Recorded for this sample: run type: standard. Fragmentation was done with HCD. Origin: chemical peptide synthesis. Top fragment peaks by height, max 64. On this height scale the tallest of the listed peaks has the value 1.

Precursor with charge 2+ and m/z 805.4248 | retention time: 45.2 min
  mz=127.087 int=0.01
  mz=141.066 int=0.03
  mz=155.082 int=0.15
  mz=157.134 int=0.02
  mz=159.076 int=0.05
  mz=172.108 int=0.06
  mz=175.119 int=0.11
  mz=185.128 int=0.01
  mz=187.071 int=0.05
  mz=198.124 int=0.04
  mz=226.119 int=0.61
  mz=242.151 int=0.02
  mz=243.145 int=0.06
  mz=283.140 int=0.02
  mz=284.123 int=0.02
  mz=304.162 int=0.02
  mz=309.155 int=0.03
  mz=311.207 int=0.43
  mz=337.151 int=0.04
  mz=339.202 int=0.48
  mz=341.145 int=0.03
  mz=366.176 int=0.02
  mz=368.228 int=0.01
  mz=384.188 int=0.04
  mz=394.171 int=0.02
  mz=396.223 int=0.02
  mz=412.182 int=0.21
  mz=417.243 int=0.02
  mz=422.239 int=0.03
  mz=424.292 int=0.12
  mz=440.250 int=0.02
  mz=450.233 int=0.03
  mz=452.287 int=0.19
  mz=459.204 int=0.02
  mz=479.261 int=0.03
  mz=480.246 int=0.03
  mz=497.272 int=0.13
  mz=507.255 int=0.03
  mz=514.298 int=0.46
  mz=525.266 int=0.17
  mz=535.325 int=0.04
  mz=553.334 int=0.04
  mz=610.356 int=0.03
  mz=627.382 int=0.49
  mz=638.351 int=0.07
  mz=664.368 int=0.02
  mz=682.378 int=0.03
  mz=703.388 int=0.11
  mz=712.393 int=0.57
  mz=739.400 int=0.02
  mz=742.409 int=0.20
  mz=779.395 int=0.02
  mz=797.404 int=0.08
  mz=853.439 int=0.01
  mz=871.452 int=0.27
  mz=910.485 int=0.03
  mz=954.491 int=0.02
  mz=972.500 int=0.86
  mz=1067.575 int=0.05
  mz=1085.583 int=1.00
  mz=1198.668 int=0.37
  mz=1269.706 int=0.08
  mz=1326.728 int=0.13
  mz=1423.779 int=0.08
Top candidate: GEPGAILTEDIPLER
Confidence in the match: 99%
Modifications: none; Molecular formula: C70H116N18O25; Precursor error: -0.5 ppm; Neutral mass: 1608.835 Da; Residues the ladder does not order: G1-E2
Matched peaks: 175.119 -> y1 +R, 304.162 -> y2 +E, 417.243 -> y3 +L, 514.298 -> y4 +P, 627.382 -> y5 +I, 742.409 -> y6 +D, 871.452 -> y7 +E, 972.500 -> y8 +T, 1085.583 -> y9 +L, 1198.668 -> y10 +I, 1269.706 -> y11 +A, 1326.728 -> y12 +G, 1423.779 -> y13 +P, 712.393 -> y13 2+, 187.071 -> b2 +GE, 284.123 -> b3 +P, 341.145 -> b4 +G, 412.182 -> b5 +A, 525.266 -> b6 +I, 638.351 -> b7 +L, 739.400 -> b8 +T, 497.272 -> y4-NH3, 610.356 -> y5-NH3, 853.439 -> y7-H2O, 954.491 -> y8-H2O, 1067.575 -> y9-H2O, 703.388 -> y13-H2O 2+, 394.171 -> b5-H2O, 507.255 -> b6-H2O, 159.076 -> a2, 384.188 -> a5, 127.087 -> internal PG-CO, 155.082 -> internal PG, 157.134 -> internal AI-CO, 185.128 -> internal AI, 226.119 -> internal PGA, 242.151 -> internal GAI, 339.202 -> internal PGAI, 452.287 -> internal PGAIL, 553.334 -> internal PGAILT